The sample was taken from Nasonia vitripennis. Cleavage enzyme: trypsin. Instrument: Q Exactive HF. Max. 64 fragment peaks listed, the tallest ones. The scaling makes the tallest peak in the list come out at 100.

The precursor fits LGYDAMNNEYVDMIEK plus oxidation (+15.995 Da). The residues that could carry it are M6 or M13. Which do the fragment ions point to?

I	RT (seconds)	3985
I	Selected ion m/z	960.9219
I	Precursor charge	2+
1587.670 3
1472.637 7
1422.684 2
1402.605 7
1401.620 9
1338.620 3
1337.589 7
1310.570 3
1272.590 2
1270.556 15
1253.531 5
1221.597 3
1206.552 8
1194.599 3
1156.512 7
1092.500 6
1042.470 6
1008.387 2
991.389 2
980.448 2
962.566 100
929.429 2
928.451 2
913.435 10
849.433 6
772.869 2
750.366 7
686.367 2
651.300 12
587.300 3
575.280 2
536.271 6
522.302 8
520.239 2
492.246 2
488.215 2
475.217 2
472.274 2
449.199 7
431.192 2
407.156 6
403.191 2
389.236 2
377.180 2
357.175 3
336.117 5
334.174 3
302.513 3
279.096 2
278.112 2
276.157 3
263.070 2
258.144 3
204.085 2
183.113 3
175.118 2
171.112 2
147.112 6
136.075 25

The position is M13, as in LGYDAMNNEYVDM[Oxidation]IEK. The modification must be on M13, not on M6, to fit y5 at 651.300, y7 at 913.435 and b11 at 1270.556.

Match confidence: 99%
Ion assignments: Y immonium 136.075, b11 1270.556, y5 651.300, y7 913.435, y11 1401.620, y10-CH4SO 1206.552, y9 1156.512, b4 449.199, y12 1472.637, y6 750.366, int NEY 407.156, y4 536.271, y1 147.112, y7-CH4SO 849.433, y8 1042.470, int GYD 336.117, b11-NH3 1253.531, y2-H2O 258.144, b3 334.174, y13 1587.670, y2 276.157, y5-CH4SO 587.300, y4-CH4SO 472.274, int YD 279.096, b9-NH3 991.389, int VDM[Oxidation]I 475.217, a5 492.246, y6-CH4SO 686.367, b5 520.239, b2 171.112, int DM[Oxidation] 263.070, y3 389.236, b4-H2O 431.192